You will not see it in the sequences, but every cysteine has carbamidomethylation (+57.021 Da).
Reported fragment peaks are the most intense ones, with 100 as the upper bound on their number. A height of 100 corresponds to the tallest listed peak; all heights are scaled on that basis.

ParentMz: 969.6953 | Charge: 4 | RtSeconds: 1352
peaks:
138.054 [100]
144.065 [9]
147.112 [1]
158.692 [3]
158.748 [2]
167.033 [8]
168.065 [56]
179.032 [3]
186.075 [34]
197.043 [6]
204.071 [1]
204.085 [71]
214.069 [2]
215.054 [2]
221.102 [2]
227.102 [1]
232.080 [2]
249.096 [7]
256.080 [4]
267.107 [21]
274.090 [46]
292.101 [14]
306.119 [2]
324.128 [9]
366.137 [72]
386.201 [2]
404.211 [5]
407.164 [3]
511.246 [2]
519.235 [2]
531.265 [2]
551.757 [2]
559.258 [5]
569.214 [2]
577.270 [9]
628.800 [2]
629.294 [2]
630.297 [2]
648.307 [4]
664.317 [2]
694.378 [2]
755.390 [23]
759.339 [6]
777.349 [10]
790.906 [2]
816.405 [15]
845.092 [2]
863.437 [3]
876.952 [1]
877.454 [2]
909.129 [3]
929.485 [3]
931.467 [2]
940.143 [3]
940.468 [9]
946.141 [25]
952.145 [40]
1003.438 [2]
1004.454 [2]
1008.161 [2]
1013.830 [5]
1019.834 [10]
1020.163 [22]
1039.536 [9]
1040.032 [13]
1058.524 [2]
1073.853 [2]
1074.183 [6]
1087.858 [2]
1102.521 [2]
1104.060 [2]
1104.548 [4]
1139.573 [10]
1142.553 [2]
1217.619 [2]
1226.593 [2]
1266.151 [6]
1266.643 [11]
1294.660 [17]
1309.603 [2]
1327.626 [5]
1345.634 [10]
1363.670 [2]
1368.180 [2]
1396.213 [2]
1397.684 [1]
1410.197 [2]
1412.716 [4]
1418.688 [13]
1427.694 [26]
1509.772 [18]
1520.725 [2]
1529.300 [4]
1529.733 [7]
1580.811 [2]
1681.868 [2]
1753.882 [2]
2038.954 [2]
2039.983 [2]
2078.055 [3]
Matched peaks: 147.112 is y1 | 404.211 is y3 | 519.235 is y4 | 816.405 is y7 | 929.485 is y8 | 1058.524 is y9 | 1412.716 is y12 | 1509.772 is y13 | 755.390 is y13++ | 1580.811 is y14 | 790.906 is y14++ | 1681.868 is y15 | 876.952 is y16++ | 2078.055 is y19 | 1039.536 is y19++ | 1104.060 is y20++ | 1139.573 is y21++ | 1217.619 is y23++ | 1266.151 is y24++ | 1294.660 is y25++ | 863.437 is y25+++ | 909.129 is y26+++ | 267.107 is b2 | 324.128 is b3 | 577.270 is b6 | 648.307 is b7 | 777.349 is b8 | 1003.438 is b10 | 1102.521 is b11 | 551.757 is b11++ | 1345.634 is b14 | 386.201 is y3-H2O | 249.096 is b2-H2O | 306.119 is b3-H2O | 559.258 is b6-H2O | 630.297 is b7-H2O | 759.339 is b8-H2O | 628.800 is b13-H2O++ | 1327.626 is b14-H2O | 664.317 is b14-H2O++ | 138.054 is ox HexNAc fragment | 144.065 is ox HexNAc fragment | 168.065 is ox HexNAc-2H2O | 186.075 is ox HexNAc-H2O | 204.085 is ox HexNAc | 274.090 is ox NeuAc-H2O | 292.101 is ox NeuAc | 366.137 is ox HexHexNAc | 952.145 is Y0+++ | 1019.834 is Y1+++ | 1427.694 is Y0++ | 227.102 is int. EP | 694.378 is int. PPEKEI | 877.454 is y16++ M+1 | 1020.163 is Y1+++ M+1 | 1040.032 is y19++ M+1 | 1266.643 is y24++ M+1
Leading candidate: EHGPGVAEPEVATAPPEKEIPSLDQEK with O-linked sugar of composition HexNAc2Hex2NeuAc1 (+1021.360 Da); the site is not settled
Confidence: 90%

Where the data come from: Sample species: Homo sapiens. The study maps O-glucosylation of EGF repeats on fibrillin-1, fibrillin-2 and LTBP1 by the O-glucosyltransferases POGLUT2 and POGLUT3. Endogenous FBN1 immunoprecipitated from primary dermal fibroblast medium and recombinant protein fragments expressed in wild-type or POGLUT2/3 double-knockout HEK293T cells were digested and analysed by LC-MS/MS to find and quantify modified peptides. The sample: strain: HEK293T; material: recombinant protein purified from conditioned medium; genotype: wild type; protein: LTBP1. The peptides come from proteins digested with trypsin. Spectra from Q Exactive, fragmentation method HCD.